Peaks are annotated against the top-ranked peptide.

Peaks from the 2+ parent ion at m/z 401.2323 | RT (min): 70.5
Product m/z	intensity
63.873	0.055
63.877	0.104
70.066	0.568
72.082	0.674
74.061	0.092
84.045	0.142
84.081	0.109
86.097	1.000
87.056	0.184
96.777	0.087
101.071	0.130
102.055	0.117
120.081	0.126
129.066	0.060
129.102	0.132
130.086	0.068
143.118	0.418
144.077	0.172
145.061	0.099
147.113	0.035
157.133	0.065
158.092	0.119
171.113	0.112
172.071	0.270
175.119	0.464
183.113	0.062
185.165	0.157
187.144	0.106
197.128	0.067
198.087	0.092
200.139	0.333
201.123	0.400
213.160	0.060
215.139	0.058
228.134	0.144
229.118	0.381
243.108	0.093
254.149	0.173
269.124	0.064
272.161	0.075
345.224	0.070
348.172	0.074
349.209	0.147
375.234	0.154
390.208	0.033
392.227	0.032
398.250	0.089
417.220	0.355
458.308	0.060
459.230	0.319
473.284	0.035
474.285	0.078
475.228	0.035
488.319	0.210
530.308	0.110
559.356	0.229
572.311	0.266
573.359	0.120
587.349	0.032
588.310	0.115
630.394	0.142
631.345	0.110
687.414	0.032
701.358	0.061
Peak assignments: Imm-L/I 86.097 | a(1) 87.056 | a(2) 144.077 | y(1)-17 158.092 | b(2) 172.071 | y(1) 175.119 | b(3) 243.108 | ALS-18 internal 254.149 | ALS internal 272.161 | y(3) 375.234 | p-18^2+ 392.227 | y(4) 488.319 | y(5) 559.356 | y(6) 630.394 | y(7) 687.414
Proposed peptide: (cam)-GGAALSIR (confidence 85%)
Elemental formula: C33H60N12O11
Error: -0.5 ppm
Share of listed intensity explained: 32%
Backbone bonds with an ion: 6 of 7
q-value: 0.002
Residues whose order the peaks leave open: S6-I7

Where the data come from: Sample conditions: organism: Synechococcus; treatment: cyanophage infection. enzyme=trypsin. Mass spectrometer Q Exactive, fragmentation HCD.